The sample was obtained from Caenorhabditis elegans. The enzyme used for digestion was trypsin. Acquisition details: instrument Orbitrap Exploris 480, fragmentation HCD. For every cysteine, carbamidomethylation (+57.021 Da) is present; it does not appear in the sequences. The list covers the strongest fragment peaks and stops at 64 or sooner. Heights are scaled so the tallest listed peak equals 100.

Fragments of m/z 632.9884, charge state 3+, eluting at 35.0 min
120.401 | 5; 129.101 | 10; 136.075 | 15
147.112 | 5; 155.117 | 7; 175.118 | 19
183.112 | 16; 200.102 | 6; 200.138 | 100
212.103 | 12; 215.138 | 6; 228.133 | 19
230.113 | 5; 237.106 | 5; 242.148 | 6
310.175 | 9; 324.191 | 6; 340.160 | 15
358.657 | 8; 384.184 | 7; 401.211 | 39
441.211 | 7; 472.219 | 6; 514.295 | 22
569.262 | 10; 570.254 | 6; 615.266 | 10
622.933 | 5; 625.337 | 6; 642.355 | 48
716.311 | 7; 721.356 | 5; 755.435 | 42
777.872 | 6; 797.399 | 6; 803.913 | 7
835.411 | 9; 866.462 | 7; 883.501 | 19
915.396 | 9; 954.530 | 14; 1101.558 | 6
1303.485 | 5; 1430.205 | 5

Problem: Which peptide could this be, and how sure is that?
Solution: NLPNQTQM(+15.99)AQIQLPER
Match confidence: confident, 99%

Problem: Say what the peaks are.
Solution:
- 200.138: a2
- 642.355: y5
- 755.435: y6
- 401.211: y3
- 514.295: y4
- 175.118: y1
- 228.133: b2
- 883.501: y7
- 340.160: int. PNQ
- 954.530: y8
- 212.103: int. PN
- 569.262: int. PNQTQ
- 835.411: y14^2
- 866.462: y7-NH3
- 384.184: y3-NH3
- 625.337: y5-NH3
- 200.102: int. AQ
- 1101.558: y9
- 242.148: int. QI
- 777.872: y13-H2O^2
- 230.113: int. QT
- 721.356: y12-NH3^2